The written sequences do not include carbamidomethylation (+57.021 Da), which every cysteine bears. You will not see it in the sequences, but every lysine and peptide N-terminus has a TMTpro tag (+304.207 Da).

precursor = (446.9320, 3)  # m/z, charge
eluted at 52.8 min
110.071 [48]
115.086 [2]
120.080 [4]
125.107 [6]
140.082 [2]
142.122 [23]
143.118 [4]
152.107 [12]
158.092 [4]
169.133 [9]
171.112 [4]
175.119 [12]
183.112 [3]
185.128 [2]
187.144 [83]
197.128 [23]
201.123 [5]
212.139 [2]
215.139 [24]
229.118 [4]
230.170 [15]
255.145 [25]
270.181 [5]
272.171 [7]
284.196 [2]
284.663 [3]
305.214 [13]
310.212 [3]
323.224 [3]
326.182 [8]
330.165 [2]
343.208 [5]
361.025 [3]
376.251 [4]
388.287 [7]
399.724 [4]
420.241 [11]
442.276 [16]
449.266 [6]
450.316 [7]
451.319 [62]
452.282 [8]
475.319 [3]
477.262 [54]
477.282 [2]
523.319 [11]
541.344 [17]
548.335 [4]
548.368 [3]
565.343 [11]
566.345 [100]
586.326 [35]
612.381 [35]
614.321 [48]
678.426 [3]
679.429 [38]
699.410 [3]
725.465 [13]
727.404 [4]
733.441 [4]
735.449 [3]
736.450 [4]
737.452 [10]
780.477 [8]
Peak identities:
b2 477.26
Imm-H 110.07
b3 614.32
y6 612.38
a3 586.33
y2-NH3 255.15
y5 541.34
y4 442.28
whole tag 305.21
y7 725.47
y1 175.12
b1 420.24
y3-NH3 326.18
y2 272.17
internal AVV 270.18
y3 343.21
b4 727.40
y1-NH3 158.09
b5^2+ 399.72
a4 699.41
internal LAV 284.20
Best hit: N(deam)GHLAVVAPR [99%]
Modified residues: deamidation on N1; Calculated mass: 1337.7740 Da; Precursor mass error: +0.1 ppm; Matched intensity: 41%; Stretches of unproven order: none

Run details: The analysed material came from Mus musculus. Experimental condition: material: chondrocytes; extract: total protein (unenriched); fraction: 12. The protease here was trypsin. Instrument: Orbitrap Fusion Lumos.